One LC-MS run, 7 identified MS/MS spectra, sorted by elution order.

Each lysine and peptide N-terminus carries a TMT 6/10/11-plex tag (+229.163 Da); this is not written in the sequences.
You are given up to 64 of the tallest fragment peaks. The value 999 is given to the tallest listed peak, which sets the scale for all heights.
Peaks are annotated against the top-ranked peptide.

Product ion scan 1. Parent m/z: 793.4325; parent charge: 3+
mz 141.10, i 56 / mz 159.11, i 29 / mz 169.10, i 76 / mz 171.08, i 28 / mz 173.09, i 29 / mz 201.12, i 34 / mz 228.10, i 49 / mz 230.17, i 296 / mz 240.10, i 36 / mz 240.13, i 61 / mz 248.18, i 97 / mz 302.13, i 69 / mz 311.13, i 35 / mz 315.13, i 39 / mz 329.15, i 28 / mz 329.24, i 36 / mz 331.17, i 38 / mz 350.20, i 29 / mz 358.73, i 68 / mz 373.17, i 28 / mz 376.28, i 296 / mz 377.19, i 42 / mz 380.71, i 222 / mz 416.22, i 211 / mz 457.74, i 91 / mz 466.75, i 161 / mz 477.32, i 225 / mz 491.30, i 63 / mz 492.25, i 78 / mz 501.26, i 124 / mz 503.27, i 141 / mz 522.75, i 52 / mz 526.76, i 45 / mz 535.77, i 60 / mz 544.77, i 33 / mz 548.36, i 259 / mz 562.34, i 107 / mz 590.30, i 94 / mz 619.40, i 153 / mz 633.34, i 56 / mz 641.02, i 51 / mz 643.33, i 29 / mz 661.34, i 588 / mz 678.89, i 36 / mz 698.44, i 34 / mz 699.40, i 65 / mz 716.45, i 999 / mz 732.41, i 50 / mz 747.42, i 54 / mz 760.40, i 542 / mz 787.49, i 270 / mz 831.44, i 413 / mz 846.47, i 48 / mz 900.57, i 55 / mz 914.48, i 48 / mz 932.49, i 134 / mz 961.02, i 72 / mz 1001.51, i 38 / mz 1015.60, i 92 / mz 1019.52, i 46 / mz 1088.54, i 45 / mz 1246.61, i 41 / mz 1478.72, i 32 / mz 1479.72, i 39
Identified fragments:
| m/z | ion |
|---|---|
| 376.28 | y1 +K |
| 477.32 | y2 +T |
| 548.36 | y3 +A |
| 619.40 | y4 +A |
| 716.45 | y5 +P |
| 358.73 | y5++ |
| 787.49 | y6 +A |
| 900.57 | y7 +I |
| 1015.60 | y8 +D |
| 503.27 | b3 +SAD |
| 590.30 | b4 +S |
| 661.34 | b5 +A |
| 760.40 | b6 +V |
| 831.44 | b7 +A |
| 932.49 | b8 +T |
| 1019.52 | b9 +S |
| 1478.72 | b14 |
| 698.44 | y5-H2O |
| 643.33 | b5-H2O |
| 914.48 | b8-H2O |
| 1001.51 | b9-H2O |
| 1088.54 | b10-H2O |
| 1246.61 | b12-H2O |
| 633.34 | a5 |
| 732.41 | a6 |
| 141.10 | internal-AP-CO |
| 169.10 | internal-AP |
| 173.09 | internal-AT |
| 240.13 | internal-APA |
| 302.13 | internal-SVD |
| 373.17 | internal-DSAV |
| 230.17 | intact tag |
| 1479.72 | b14 isotope |
Top hit: SADSAVATSSASVDIAPAATK
Confidence in the match: 99%
Intensity explained: 72% | Protein match: GH01724p (p47, Q7K3Z3) | Taxon: Drosophila melanogaster | Measured neutral mass: 2377.276 Da

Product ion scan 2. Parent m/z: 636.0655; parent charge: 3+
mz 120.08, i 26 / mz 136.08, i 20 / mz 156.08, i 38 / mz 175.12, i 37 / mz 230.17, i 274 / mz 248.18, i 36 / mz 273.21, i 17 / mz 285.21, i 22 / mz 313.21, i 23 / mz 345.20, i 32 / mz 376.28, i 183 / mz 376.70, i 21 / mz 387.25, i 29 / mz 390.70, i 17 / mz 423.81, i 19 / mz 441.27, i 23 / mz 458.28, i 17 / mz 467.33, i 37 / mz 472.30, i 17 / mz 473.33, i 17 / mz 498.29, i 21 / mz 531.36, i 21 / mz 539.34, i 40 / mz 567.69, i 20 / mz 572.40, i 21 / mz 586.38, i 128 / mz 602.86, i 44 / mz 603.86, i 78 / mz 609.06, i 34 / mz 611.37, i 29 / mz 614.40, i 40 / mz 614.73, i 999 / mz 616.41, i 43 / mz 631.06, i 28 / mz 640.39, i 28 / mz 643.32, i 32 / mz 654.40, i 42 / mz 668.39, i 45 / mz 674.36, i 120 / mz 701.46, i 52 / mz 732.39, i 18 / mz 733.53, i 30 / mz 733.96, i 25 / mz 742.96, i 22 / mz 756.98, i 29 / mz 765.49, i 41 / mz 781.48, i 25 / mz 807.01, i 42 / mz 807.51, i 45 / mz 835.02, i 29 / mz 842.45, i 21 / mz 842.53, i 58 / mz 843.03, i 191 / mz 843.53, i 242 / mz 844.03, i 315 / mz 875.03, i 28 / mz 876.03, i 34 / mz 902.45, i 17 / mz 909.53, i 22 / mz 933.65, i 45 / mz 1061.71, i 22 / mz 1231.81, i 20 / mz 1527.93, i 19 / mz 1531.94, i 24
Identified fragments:
| m/z | ion |
|---|---|
| 376.28 | y1 +K |
| 733.53 | y2 +K |
| 423.81 | y3++ +L |
| 933.65 | y4 +S |
| 467.33 | y4++ |
| 1061.71 | y5 +Q |
| 531.36 | y5++ |
| 1231.81 | y7 +GL |
| 616.41 | y7++ |
| 701.46 | y9++ +GL |
| 765.49 | y10++ +Q |
| 732.39 | b5 |
| 756.98 | y10-NH3++ |
| 441.27 | b2-CH4SO |
| 498.29 | b3-CH4SO |
| 611.37 | b4-CH4SO |
| 668.39 | b5-CH4SO |
| 781.48 | b6-CH4SO |
| 909.53 | b7-CH4SO |
| 614.73 | precursor-CH4SO+++ |
| 230.17 | intact tag |
Top hit: M[Oxidation]QGLGLQSLKK
Confidence in the match: 90%
Intensity explained: 48% | Protein match: GEO09626p1 (ND-MLRQ, Q8SYJ2) | Taxon: Drosophila melanogaster | Measured neutral mass: 1905.175 Da

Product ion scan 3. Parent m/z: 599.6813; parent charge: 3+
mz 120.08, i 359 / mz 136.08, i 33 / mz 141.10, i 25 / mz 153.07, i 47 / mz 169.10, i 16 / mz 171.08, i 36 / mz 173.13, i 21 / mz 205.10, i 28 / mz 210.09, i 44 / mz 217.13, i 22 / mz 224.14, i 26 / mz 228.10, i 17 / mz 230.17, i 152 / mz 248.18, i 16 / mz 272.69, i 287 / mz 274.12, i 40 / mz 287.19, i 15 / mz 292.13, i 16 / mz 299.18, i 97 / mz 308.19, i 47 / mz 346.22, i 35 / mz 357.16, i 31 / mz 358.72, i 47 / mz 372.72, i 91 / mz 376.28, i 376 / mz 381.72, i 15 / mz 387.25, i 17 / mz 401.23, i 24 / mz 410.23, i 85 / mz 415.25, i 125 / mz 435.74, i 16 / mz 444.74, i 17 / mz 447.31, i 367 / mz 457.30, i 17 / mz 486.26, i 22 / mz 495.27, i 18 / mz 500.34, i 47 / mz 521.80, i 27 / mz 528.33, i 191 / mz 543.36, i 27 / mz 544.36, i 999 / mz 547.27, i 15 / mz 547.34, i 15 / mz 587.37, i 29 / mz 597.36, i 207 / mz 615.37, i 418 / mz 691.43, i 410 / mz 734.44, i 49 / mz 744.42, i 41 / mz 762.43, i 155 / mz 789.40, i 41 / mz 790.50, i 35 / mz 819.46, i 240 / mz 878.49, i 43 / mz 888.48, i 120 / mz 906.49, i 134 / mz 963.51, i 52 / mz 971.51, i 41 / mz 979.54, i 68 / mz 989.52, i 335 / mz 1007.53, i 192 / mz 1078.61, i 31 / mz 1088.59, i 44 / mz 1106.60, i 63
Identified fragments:
| m/z | ion |
|---|---|
| 376.28 | y1 +K |
| 447.31 | y2 +A |
| 544.36 | y3 +P |
| 272.69 | y3++ |
| 691.43 | y4 +F |
| 346.22 | y4++ |
| 790.50 | y5 +V |
| 287.19 | b1 +G |
| 415.25 | b2 +Q |
| 528.33 | b3 +L |
| 615.37 | b4 +S |
| 762.43 | b5 +F |
| 819.46 | b6 +G |
| 906.49 | b7 +S |
| 1007.53 | b8 +T |
| 1106.60 | b9 +V |
| 597.36 | b4-H2O |
| 744.42 | b5-H2O |
| 888.48 | b7-H2O |
| 989.52 | b8-H2O |
| 1088.59 | b9-H2O |
| 387.25 | a2 |
| 500.34 | a3 |
| 587.37 | a4 |
| 734.44 | a5 |
| 878.49 | a7 |
| 979.54 | a8 |
| 1078.61 | a9 |
| 141.10 | internal-PA-CO |
| 169.10 | internal-PA |
| 205.10 | internal-FG |
| 274.12 | internal-SFG-H2O |
| 292.13 | internal-SFG |
| 120.08 | immonium F |
| 230.17 | intact tag |
Top hit: GQLSFGSTVFPAK
Confidence in the match: 99%
Intensity explained: 85% | Protein match: Xaa-Pro aminopeptidase ApepP (ApepP, Q9VJG0) | Taxon: Drosophila melanogaster | Measured neutral mass: 1796.022 Da

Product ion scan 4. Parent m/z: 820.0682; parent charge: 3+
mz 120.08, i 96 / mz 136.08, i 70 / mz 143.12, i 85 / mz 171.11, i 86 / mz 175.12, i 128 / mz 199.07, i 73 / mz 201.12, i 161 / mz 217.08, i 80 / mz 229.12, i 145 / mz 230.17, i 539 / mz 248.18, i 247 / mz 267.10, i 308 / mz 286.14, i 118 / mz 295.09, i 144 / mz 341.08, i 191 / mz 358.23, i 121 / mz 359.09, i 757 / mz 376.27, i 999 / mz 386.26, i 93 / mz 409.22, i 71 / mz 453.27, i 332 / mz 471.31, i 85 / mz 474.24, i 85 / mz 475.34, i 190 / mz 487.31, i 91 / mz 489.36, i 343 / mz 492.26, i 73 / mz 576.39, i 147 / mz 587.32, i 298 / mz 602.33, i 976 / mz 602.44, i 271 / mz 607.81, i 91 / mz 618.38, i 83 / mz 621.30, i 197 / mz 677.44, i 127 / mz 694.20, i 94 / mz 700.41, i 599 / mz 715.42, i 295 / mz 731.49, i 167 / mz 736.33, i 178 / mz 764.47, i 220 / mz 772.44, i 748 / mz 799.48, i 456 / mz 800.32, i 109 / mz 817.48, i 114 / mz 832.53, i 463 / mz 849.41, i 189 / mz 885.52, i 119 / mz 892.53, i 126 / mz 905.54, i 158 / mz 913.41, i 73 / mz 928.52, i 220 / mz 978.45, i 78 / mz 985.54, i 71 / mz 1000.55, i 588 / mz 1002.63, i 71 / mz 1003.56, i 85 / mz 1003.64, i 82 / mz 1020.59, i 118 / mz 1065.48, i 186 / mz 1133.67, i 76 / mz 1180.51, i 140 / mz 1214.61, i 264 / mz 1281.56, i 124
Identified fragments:
| m/z | ion |
|---|---|
| 175.12 | y1 +R |
| 409.22 | y3 +FS |
| 800.32 | y6 +DEM[Oxidation] |
| 913.41 | y7 +I |
| 386.26 | b2 +GV |
| 487.31 | b3 +T |
| 602.33 | b4 +D |
| 715.42 | b5 +I |
| 772.44 | b6 +G |
| 885.52 | b7 +L |
| 1000.55 | b8 +D |
| 492.26 | y4-CH4SO |
| 621.30 | y5-CH4SO |
| 736.33 | y6-CH4SO |
| 849.41 | y7-CH4SO |
| 978.45 | y8-CH4SO |
| 1065.48 | y9-CH4SO |
| 1180.51 | y10-CH4SO |
| 1281.56 | y11-CH4SO |
| 286.14 | internal-DIG |
| 120.08 | immonium F |
| 230.17 | intact tag |
Top hit: GVTDIGLDLTDSEIDEM[Oxidation]FSR
Confidence in the match: 99%
Intensity explained: 37% | Protein match: MIP06012p (CG10135, Q9VG26) | Taxon: Drosophila melanogaster | Measured neutral mass: 2457.183 Da

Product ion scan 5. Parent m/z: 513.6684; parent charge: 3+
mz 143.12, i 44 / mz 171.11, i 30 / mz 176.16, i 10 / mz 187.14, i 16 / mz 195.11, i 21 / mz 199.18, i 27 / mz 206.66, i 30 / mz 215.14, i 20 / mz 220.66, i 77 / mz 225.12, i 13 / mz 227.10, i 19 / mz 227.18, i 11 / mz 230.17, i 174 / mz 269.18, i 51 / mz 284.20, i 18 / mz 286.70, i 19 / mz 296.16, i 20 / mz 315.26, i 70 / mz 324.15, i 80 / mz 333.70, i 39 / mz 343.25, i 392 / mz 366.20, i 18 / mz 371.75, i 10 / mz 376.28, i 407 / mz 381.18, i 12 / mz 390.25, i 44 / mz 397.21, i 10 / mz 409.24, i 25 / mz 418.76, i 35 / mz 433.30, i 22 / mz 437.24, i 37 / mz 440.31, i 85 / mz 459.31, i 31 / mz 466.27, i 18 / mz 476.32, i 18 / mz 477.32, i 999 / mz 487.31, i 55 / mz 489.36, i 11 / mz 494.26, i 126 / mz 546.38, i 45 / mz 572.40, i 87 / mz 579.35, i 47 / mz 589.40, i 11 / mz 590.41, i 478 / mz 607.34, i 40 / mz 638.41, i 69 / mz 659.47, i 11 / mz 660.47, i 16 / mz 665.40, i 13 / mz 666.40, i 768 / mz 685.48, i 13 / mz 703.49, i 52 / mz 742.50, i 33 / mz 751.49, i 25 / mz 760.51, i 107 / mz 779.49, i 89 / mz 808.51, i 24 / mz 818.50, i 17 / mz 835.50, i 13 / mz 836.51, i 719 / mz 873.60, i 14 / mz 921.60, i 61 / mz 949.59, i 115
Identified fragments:
| m/z | ion |
|---|---|
| 376.28 | y1 +K |
| 477.32 | y2 +T |
| 590.41 | y3 +L |
| 703.49 | y4 +L |
| 760.51 | y5 +G |
| 873.60 | y6 +L |
| 343.25 | b1 +L |
| 440.31 | b2 +P |
| 666.40 | b4 +PE |
| 779.49 | b5 +L |
| 836.51 | b6 +G |
| 949.59 | b7 +L |
| 459.31 | y2-H2O |
| 572.40 | y3-H2O |
| 286.70 | y3-H2O++ |
| 685.48 | y4-H2O |
| 742.50 | y5-H2O |
| 371.75 | y5-H2O++ |
| 818.50 | b6-H2O |
| 315.26 | a1 |
| 638.41 | a4 |
| 751.49 | a5 |
| 808.51 | a6 |
| 921.60 | a7 |
| 143.12 | internal-LG-CO |
| 171.11 | internal-LG |
| 187.14 | internal-LT-CO |
| 195.11 | internal-PP |
| 199.18 | internal-LL-CO |
| 215.14 | internal-LT |
| 227.10 | internal-PE |
| 227.18 | internal-LL |
| 284.20 | internal-LGL |
| 324.15 | internal-PPE |
| 397.21 | internal-PELG |
| 437.24 | internal-PPEL |
| 494.26 | internal-PPELG |
| 607.34 | internal-PPELGL |
| 230.17 | intact tag |
Top hit: LPPELGLLTK
Confidence in the match: 99%
Intensity explained: 89% | Measured neutral mass: 1537.983 Da

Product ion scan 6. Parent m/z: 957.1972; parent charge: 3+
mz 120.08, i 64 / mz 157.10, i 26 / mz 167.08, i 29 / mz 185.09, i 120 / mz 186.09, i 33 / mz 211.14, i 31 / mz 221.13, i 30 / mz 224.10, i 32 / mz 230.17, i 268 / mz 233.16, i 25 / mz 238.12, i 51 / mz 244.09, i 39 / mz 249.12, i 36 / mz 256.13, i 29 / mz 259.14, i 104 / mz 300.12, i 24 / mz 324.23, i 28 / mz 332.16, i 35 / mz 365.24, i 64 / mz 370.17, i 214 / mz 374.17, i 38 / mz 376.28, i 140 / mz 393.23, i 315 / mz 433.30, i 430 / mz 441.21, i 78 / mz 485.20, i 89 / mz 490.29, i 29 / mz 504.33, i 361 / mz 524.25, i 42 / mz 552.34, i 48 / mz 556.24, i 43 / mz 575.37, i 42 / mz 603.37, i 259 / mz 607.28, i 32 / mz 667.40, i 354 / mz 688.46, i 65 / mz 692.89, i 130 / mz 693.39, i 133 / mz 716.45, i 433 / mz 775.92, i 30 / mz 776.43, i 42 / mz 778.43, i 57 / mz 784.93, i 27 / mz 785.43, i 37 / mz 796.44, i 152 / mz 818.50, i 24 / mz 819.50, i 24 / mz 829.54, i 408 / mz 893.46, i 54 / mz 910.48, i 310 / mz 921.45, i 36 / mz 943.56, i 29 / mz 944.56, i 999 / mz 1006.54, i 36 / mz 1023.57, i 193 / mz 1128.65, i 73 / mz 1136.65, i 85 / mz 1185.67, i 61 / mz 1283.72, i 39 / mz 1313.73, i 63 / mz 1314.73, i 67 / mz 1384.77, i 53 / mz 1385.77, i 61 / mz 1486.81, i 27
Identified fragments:
| m/z | ion |
|---|---|
| 376.28 | y1 +K |
| 433.30 | y2 +G |
| 504.33 | y3 +A |
| 667.40 | y4 +Y |
| 796.44 | y5 +E |
| 910.48 | y6 +N |
| 1023.57 | y7 +L |
| 1136.65 | y8 +L |
| 1283.72 | y9 +F |
| 692.89 | y10++ +T |
| 393.23 | b1 +Y |
| 490.29 | b2 +P |
| 603.37 | b3 +L |
| 716.45 | b4 +I |
| 829.54 | b5 +I |
| 944.56 | b6 +D |
| 1128.65 | b8 +PS |
| 1185.67 | b9 +G |
| 1313.73 | b10 +Q |
| 1384.77 | b11 +A |
| 778.43 | y5-H2O |
| 893.46 | y6-NH3 |
| 1006.54 | y7-NH3 |
| 365.24 | a1 |
| 575.37 | a3 |
| 688.46 | a4 |
| 157.10 | internal-PS-CO |
| 167.08 | internal-PS-H2O |
| 185.09 | internal-PS |
| 186.09 | internal-GQ |
| 211.14 | internal-PL |
| 221.13 | internal-TF-CO |
| 244.09 | internal-NE |
| 249.12 | internal-TF |
| 300.12 | internal-DPS |
| 324.23 | internal-PLI |
| 370.17 | internal-PSGQ |
| 441.21 | internal-PSGQA |
| 552.34 | internal-PLIID |
| 120.08 | immonium F |
| 230.17 | intact tag |
| 693.39 | y10++ isotope |
| 1314.73 | b10 isotope |
| 1385.77 | b11 isotope |
Top hit: YPLIIDPSGQATTFLLNEYAGK
Confidence in the match: 99%
Intensity explained: 89% | Protein match: Dynein heavy chain, cytoplasmic (Dhc64C, P37276) | Taxon: Drosophila melanogaster | Measured neutral mass: 2868.570 Da

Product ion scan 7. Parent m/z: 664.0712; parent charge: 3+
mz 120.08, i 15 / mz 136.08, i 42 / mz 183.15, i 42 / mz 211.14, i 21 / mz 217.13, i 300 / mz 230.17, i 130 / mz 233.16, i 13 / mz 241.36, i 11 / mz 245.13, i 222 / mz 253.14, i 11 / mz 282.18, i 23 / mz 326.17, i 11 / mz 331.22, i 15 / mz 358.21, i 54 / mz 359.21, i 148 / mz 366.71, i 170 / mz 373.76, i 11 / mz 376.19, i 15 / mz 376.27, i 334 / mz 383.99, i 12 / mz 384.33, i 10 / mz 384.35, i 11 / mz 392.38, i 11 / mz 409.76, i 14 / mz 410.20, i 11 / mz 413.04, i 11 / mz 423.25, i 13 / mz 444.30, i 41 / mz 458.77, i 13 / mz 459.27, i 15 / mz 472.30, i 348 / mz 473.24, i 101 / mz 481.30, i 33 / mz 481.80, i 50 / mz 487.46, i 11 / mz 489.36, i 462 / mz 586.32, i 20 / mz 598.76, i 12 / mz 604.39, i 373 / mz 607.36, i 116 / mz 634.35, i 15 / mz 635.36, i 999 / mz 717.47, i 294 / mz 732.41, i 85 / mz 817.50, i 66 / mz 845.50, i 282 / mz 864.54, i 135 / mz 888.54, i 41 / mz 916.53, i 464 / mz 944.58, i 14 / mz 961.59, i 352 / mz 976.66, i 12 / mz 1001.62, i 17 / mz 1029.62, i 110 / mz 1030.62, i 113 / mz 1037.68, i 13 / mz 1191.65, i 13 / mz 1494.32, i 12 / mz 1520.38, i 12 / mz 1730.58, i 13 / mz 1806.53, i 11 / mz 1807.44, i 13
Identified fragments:
| m/z | ion |
|---|---|
| 376.27 | y1 +K |
| 489.36 | y2 +I |
| 604.39 | y3 +D |
| 717.47 | y4 +L |
| 864.54 | y5 +F |
| 961.59 | y6 +P |
| 481.30 | y6++ |
| 359.21 | b1 +E |
| 472.30 | b2 +L |
| 635.36 | b3 +Y |
| 732.41 | b4 +P |
| 845.50 | b5 +I |
| 916.53 | b6 +A |
| 1029.62 | b7 +L |
| 331.22 | a1 |
| 444.30 | a2 |
| 607.36 | a3 |
| 817.50 | a5 |
| 888.54 | a6 |
| 1001.62 | a7 |
| 183.15 | internal-PI-CO |
| 211.14 | internal-PI |
| 217.13 | internal-PF-CO |
| 245.13 | internal-PF |
| 282.18 | internal-PIA |
| 358.21 | internal-LPF |
| 376.19 | internal-FLD |
| 473.24 | internal-PFLD |
| 586.32 | internal-PFLDI |
| 120.08 | immonium F |
| 136.08 | immonium Y |
| 230.17 | intact tag |
| 1030.62 | b7 isotope |
Top hit: ELYPIALPFLDIK
Confidence in the match: 99%
Intensity explained: 91% | Protein match: Insulin-degrading enzyme (Ide, P22817) | Taxon: Drosophila melanogaster | Measured neutral mass: 1989.192 Da

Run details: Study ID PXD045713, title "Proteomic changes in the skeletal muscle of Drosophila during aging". organism=Drosophila melanogaster. Conditions of this sample: run type: fraction series; strain: w1118; material: thorax (skeletal muscle), male; mixed conditions: age 1 week and 8 weeks; fraction: 9. For digestion, trypsin was used. Acquisition details: instrument Orbitrap Fusion, fragmentation HCD.